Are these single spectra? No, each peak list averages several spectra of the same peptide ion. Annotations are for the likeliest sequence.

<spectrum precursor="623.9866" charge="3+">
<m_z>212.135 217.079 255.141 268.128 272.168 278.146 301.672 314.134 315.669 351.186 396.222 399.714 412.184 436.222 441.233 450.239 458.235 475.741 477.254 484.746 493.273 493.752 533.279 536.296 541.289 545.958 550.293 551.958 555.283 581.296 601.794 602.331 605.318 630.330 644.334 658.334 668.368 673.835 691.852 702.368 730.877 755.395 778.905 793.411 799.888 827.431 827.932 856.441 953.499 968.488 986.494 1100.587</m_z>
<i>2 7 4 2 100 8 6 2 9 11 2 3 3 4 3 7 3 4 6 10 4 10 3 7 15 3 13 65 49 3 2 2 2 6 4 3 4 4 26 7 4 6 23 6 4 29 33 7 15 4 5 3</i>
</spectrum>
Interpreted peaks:
y2: 272.168
y4: 458.235
y5: 555.283
y5^2: 278.146
y6: 668.368
y7: 755.395
y8: 856.441
y9: 953.499
y9^2: 477.254
y13^2: 673.835
y15^2: 778.905
y16^2: 827.431
y16^3: 551.958
b2: 217.079
b3: 314.134
b6: 581.296
b12^2: 601.794
b13^2: 658.334
b16^2: 799.888
y2-17: 255.141
int. PIGQ: 396.222
int. IGQH: 436.222
int. PPIGQ: 493.273
int. PIGQH: 533.279
int. PPIGQH: 630.330
y16^2 13C: 827.932
Best match: TDPPIGQHAPTSIPADPR
Match confidence: 0.99
Theoretical neutral mass: 1868.9381 Da; Share of listed intensity explained: 70%; Backbone bonds with an ion: 11 of 17

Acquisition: Material from Zea mays was analysed. Fragmented by CID.